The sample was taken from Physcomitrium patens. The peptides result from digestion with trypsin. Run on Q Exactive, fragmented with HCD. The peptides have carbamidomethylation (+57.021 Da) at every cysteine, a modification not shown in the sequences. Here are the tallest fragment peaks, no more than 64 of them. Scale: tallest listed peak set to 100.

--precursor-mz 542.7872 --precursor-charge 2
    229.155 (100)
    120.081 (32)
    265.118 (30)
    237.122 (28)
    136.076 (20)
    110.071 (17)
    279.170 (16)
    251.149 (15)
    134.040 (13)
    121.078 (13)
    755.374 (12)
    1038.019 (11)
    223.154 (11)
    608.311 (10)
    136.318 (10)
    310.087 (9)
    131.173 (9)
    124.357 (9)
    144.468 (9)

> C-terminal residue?
Leucine or isoleucine, i.e. L/I.

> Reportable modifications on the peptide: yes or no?
No modification to report.

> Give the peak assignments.
229.155	y(2) +PL
251.149	b(2) +HI
608.311	b(5) +EEV
755.374	b(6) +F
223.154	a(2)
110.071	imm(H)
120.081	imm(F)

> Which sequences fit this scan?
* HIEEVFTPL | very high, 99%

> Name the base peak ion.
Peak at m/z 229.155, assigned y(2): the last 2 residues (PL), charge 1+.

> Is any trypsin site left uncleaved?
Missed cleavages: none.

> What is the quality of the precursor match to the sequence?
Compared with the calculated m/z (542.7873), the error amounts to -0.2 ppm.

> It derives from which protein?
4-hydroxy-3-methylbut-2-en-1-yl diphosphate synthase (ferredoxin), chloroplastic (LOC112296118, A0A2K1IYN5), residues 224 to 232; it is shared, with other genes numbering 2.